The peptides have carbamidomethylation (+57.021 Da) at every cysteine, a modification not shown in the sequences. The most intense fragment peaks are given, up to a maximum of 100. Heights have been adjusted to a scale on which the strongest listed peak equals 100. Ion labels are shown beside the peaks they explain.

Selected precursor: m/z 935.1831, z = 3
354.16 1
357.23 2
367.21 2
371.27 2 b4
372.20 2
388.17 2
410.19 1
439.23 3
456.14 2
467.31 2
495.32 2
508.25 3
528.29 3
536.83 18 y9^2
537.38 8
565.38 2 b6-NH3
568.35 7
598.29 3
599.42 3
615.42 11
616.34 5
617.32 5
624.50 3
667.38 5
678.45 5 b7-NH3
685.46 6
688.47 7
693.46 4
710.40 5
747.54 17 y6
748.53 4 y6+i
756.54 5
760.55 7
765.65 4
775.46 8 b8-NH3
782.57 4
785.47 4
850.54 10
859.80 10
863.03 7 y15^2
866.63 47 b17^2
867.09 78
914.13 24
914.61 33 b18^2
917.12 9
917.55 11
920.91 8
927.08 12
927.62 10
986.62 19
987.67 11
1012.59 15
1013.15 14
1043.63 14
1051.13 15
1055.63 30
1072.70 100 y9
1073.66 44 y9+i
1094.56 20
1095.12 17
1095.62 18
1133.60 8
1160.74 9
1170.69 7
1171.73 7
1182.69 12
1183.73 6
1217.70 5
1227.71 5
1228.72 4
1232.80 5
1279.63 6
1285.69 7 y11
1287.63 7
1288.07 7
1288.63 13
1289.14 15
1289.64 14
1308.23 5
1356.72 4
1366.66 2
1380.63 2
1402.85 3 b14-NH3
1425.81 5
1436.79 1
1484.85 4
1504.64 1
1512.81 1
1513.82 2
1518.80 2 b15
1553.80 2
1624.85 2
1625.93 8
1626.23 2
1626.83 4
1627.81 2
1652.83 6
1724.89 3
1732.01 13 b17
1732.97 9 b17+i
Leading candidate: GLLSNPLPADTILNVNVPDLPYAQLR (probable, 90%)
PTMs: none
Molecular formula: C127H207N33O38
Calculated mass: 2802.5280 Da
Bonds covered: 6 of 25
Observed mass: 2802.527 Da
Order not shown by the fragments: G1-S4, N5-T11, I12-V15, N16-V17, D19-L20, P21-R26

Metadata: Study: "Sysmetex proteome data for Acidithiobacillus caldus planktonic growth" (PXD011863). Organism: Acidithiobacillus caldus. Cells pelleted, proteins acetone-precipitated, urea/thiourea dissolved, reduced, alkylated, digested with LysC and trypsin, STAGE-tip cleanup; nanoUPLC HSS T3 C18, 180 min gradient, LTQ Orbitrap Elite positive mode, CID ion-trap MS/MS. Sample details: material: planktonic cells. enzyme=trypsin. The peptides were measured on LTQ Orbitrap Elite. MS2 resolution: low (0.5 m/z tolerance).